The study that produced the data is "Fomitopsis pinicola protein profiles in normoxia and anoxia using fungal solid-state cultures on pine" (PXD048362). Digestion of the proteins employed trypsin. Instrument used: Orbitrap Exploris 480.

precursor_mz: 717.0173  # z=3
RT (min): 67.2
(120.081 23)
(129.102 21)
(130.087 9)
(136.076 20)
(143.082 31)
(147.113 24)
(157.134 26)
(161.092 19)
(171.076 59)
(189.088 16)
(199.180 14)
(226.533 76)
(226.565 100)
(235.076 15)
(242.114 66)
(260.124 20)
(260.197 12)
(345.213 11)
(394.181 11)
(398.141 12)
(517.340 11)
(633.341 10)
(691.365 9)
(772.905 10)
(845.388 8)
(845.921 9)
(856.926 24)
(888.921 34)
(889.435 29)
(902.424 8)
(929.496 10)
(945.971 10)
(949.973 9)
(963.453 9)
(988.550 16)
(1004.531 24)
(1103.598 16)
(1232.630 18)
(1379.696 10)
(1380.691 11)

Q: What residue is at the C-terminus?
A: It is lysine (K).

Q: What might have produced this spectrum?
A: STAISM(+15.99)YFEVDKEDVSAIK
Probability correct: 99%

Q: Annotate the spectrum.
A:
120.081 immonium F
129.102 y1-H2O
130.087 y1-NH3
136.076 immonium Y
147.113 y1
161.092 a2
171.076 b2-H2O
189.088 b2
235.076 SM(+15.99) internal
242.114 b3-H2O
260.124 b3
260.197 y2
398.141 SM(+15.99)Y internal
517.340 y5
856.926 y15-CH4SO(2+)
888.921 y15(2+)
1004.531 y9
1103.598 y10
1232.630 y11
1379.696 y12
1380.691 y12 M+1

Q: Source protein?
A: Elongation factor 2 (DAEQUDRAFT_15635, A0A165UIW9, Daedalea quercina), residues 72 to 90; the same sequence is also encoded elsewhere (other genes: 1).

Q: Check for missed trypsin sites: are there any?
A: Missed after K12; count 1.